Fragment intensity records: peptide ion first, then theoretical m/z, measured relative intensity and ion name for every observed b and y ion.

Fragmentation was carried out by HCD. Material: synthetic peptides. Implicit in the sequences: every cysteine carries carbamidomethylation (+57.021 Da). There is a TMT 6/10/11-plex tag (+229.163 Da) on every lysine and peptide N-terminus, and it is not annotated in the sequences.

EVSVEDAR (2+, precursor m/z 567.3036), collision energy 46
175.119 | 390 y1; 246.156 | 1000 y2; 359.213 | 300 b1; 361.183 | 50 y3; 458.281 | 130 b2; 490.226 | 10 y4
545.313 | 240 b3; 644.382 | 90 b4; 676.326 | 40 y6; 773.424 | 50 b5; 775.394 | 50 y7; 888.451 | 90 b6

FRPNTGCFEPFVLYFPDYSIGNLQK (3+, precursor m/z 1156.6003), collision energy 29
376.276 | 200 y1; 504.334 | 160 y2; 617.418 | 100 y3; 669.827 | 210 b9++; 682.375 | 170 y10++; 718.353 | 160 b10++
731.461 | 60 y4; 755.909 | 120 y11++; 788.483 | 400 y5; 791.887 | 460 b11++; 841.422 | 900 b12++; 897.964 | 1000 b13++
901.567 | 90 y6; 979.495 | 590 b14++; 988.599 | 180 y7; 1053.029 | 270 b15++; 1151.662 | 150 y8; 1159.069 | 60 b17++
1266.689 | 60 y9; 1338.646 | 190 b9; 1363.742 | 880 y10; 1510.810 | 220 y11; 1673.874 | 110 y12; 1681.836 | 60 b12
1786.958 | 70 y13; 1794.920 | 60 b13

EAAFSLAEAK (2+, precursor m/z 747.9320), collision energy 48
359.213 | 1000 b1; 376.276 | 310 y1; 430.250 | 770 b2; 447.313 | 270 y2; 501.287 | 630 b3; 576.355 | 80 y3
647.393 | 90 y4; 648.355 | 270 b4; 735.387 | 270 b5; 760.477 | 30 y5; 847.509 | 40 y6; 848.472 | 70 b6
919.509 | 50 b7; 994.577 | 10 y7; 1048.551 | 20 b8

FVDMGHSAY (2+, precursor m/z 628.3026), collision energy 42
182.081 | 60 y1; 253.118 | 10 y2; 377.239 | 180 b1; 458.731 | 40 b6++; 476.307 | 110 b2; 502.247 | 40 b7++
591.334 | 1000 b3; 722.374 | 330 b4; 779.396 | 870 b5

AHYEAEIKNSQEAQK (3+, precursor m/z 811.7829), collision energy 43
301.168 | 70 b3++; 301.207 | 1000 b1; 365.690 | 110 b4++; 376.276 | 550 y1; 401.208 | 60 b5++; 438.266 | 950 b2
504.334 | 200 y2; 575.371 | 390 y3; 601.330 | 300 b3; 704.414 | 150 y4; 730.372 | 410 b4; 752.448 | 50 y9++
801.409 | 240 b5; 832.473 | 80 y5; 852.488 | 90 y11++; 919.505 | 150 y6; 929.989 | 80 b12++; 930.452 | 400 b6
1033.548 | 170 y7; 1043.536 | 100 b7

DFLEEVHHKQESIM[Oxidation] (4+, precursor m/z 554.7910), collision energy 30
166.053 | 1000 y1; 279.137 | 91 y2; 345.197 | 91 b1; 492.266 | 273 b2; 531.964 | 182 b9+++; 550.285 | 182 b7++
574.651 | 182 b10+++; 605.350 | 182 b3; 617.665 | 455 b11+++; 646.676 | 818 b12+++; 684.370 | 545 b13+++; 863.435 | 91 b5

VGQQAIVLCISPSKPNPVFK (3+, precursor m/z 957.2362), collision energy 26
329.239 | 240 b1; 376.276 | 430 y1; 523.344 | 160 y2; 642.377 | 110 b4; 644.413 | 100 y7++; 713.414 | 80 b5
719.465 | 130 y4; 736.456 | 540 y9++; 779.971 | 300 y10++; 826.498 | 190 b6; 836.514 | 100 y11++; 916.529 | 220 y12++
930.561 | 440 y6; 970.574 | 1000 b14++; 1022.605 | 190 y14++; 1038.651 | 110 b8; 1076.122 | 230 b16++; 1079.147 | 100 y15++
1114.666 | 210 y16++; 1174.182 | 120 b18++; 1178.695 | 80 y17++; 1247.716 | 140 b19++; 1271.235 | 280 y19++; 1398.798 | 160 b11
1471.904 | 120 y9

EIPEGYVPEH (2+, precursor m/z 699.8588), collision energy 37
156.077 | 1000 y1; 285.119 | 130 y2; 359.213 | 500 b1; 382.172 | 460 y3; 472.297 | 700 b2; 481.241 | 30 y4
569.350 | 40 b3; 698.392 | 160 b4; 755.414 | 610 b5; 918.477 | 750 b6; 1017.545 | 220 b7; 1243.641 | 40 b9

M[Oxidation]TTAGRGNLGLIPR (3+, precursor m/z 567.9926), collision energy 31
175.119 | 250 y1; 272.172 | 250 y2; 555.361 | 500 y5; 562.338 | 500 y11++; 612.862 | 1000 y12++; 659.361 | 500 b11++
663.386 | 250 y13++; 715.903 | 500 b12++; 839.510 | 250 y8

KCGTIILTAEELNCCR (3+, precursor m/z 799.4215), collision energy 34
175.119 | 60 y1; 294.218 | 20 b1++; 335.150 | 30 y2; 374.233 | 20 b2++; 402.744 | 40 b3++; 453.268 | 450 b4++
495.180 | 40 y3; 509.810 | 840 b5++; 566.352 | 1000 b6++; 587.428 | 20 b1; 609.223 | 90 y4; 622.894 | 560 b7++
673.418 | 310 b8++; 708.936 | 100 b9++; 722.307 | 150 y5; 773.457 | 160 b10++; 837.979 | 170 b11++; 851.350 | 140 y6
894.521 | 50 b12++; 905.528 | 40 b4; 951.542 | 10 b13++; 980.392 | 140 y7; 1018.612 | 60 b5; 1051.430 | 160 y8
1111.573 | 20 b15++; 1131.696 | 40 b6; 1152.477 | 270 y9; 1244.780 | 20 b7; 1265.561 | 150 y10; 1378.645 | 60 y11
1491.729 | 10 y12

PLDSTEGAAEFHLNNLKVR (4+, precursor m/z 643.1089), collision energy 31
175.119 | 125 y1; 408.258 | 250 y8+++; 457.280 | 250 y9+++; 523.974 | 250 y11+++; 543.353 | 375 y7++; 547.653 | 125 y12+++
555.334 | 375 b3; 566.660 | 375 y13+++; 611.883 | 750 y8++; 685.417 | 750 y9++; 743.414 | 500 b5; 749.938 | 875 y10++
785.457 | 1000 y11++; 799.106 | 375 b18+++; 820.975 | 250 y12++; 849.486 | 1000 y13++; 872.456 | 250 b6; 914.007 | 375 y14++
929.478 | 500 b7; 1000.515 | 250 b8; 1200.595 | 125 b10